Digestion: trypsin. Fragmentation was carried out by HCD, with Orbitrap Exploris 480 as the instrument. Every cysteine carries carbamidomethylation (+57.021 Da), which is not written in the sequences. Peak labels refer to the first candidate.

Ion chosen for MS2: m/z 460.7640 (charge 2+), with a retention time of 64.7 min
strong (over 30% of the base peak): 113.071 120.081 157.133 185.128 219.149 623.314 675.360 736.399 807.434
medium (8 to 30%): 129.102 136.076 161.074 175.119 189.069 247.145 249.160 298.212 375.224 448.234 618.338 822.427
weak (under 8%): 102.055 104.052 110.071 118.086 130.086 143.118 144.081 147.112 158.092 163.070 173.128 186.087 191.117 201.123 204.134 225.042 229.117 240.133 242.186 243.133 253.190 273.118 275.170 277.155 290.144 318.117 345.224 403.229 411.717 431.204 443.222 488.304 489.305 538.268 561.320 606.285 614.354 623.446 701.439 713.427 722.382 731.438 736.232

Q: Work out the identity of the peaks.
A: {"136.08": "immonium Y", "157.13": "a2", "158.09": "y1-NH3", "175.12": "y1", "185.13": "b2", "273.12": "y2-NH3", "290.14": "y2", "298.21": "b3", "403.23": "y3", "443.22": "y4-NH3", "606.29": "y5-NH3", "623.31": "y5", "736.40": "y6", "807.43": "y7"}

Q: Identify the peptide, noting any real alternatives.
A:
* LALYGIDR: 0.99
Probably co-isolated: VFGGILCR (2+), giving b2 247.15, y3 448.23, y4 561.32, y5 618.34, y6 675.36, y7 822.43